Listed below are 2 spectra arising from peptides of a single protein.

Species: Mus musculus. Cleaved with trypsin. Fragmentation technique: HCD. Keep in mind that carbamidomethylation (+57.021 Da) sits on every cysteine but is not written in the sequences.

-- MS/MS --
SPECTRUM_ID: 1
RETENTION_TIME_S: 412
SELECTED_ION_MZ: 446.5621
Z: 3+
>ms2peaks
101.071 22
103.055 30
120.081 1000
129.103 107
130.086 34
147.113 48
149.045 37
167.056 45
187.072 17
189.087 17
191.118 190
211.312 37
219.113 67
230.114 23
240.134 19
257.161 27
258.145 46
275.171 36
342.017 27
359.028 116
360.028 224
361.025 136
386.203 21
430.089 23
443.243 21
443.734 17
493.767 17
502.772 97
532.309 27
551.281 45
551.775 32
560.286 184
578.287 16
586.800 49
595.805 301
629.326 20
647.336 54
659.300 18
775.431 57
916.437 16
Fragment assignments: 147.11: y1, 275.17: y2, 532.31: y4, 647.34: y5, 775.43: y6, 502.77: y8++, 560.29: y9++, 595.81: y10++, 219.11: b2, 129.10: y1-H2O, 130.09: y1-NH3, 257.16: y2-H2O, 258.15: y2-NH3, 386.20: y3-H2O, 629.33: y5-H2O, 443.24: y7-H2O++, 443.73: y7-NH3++, 493.77: y8-H2O++, 551.28: y9-H2O++, 551.78: y9-NH3++, 586.80: y10-H2O++, 191.12: a2, 187.07: internal AD, 230.11: internal TQ, 101.07: immonium Q, 120.08: immonium F
Ranked matches:
#1 FADTQKDKEQK (prob. 0.99)

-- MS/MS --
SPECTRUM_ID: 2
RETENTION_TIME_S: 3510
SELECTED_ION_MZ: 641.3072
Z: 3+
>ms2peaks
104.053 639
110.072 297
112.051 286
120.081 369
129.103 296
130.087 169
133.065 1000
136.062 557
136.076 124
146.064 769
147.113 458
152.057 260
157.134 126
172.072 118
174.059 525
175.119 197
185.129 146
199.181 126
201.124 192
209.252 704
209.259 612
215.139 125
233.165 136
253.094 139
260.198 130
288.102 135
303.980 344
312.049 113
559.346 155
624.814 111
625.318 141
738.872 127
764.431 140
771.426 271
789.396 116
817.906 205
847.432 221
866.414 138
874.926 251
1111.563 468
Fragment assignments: 147.11: y1, 260.20: y2, 559.35: y5, 771.43: y7, 1111.56: y10, 624.81: y11++, 738.87: y13++, 789.40: y14++, 817.91: y15++, 874.93: y16++, 174.06: b1, 288.10: b2, 129.10: y1-H2O, 130.09: y1-NH3, 866.41: y16-NH3++, 146.06: a1, 157.13: internal AI-CO, 172.07: internal NG, 185.13: internal AI, 215.14: internal TL, 253.09: internal DH, 625.32: internal PDLDAI, 104.05: immonium M, 110.07: immonium H
Ranked matches:
#1 (ac)-MNGTLDHPDQPDLDAIK (prob. 0.99)

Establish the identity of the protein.
CUGBP Elav-like family member 1 (Celf1, P28659).

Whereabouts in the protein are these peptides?
MNGTLDHPDQPDLDAIK (1-17), FADTQKDKEQK (185-195).

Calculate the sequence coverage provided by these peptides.
The peptides include 28 of the 486 residues of the protein (6%).